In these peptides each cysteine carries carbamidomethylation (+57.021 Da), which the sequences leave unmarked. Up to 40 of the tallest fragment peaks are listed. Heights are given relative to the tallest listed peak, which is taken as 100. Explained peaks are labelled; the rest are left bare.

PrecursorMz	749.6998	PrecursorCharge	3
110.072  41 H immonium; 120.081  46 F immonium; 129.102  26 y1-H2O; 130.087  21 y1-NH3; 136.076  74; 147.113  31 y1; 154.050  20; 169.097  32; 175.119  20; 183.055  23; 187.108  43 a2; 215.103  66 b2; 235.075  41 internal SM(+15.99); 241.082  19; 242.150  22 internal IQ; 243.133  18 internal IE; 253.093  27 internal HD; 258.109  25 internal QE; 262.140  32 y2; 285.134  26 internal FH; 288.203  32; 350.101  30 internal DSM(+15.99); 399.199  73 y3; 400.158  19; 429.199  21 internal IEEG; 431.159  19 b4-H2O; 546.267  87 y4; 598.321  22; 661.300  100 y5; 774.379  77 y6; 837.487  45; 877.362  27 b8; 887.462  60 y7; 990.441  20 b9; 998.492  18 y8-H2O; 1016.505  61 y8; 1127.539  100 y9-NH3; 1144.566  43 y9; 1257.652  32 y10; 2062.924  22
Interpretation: VDSM(+15.99)IEEGLIQELLDFHDK (high, 99%)
Mods: oxidation on M4
Chemical formula: C98H155N23O35S
Calculated mass: 2246.0777 Da
Error: -0.0 ppm
Intensity explained: 79%
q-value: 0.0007
Observed mass: 2246.078 Da
Residues whose order the peaks leave open: V1-D2, S3-G8

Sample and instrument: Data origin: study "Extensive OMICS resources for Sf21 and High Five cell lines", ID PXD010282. The study covers Spodoptera frugiperda and Trichoplusia ni. Enzyme used for proteolysis: trypsin. Processing: isotope clusters collapsed and converted to charge 1; other peaks left as measured.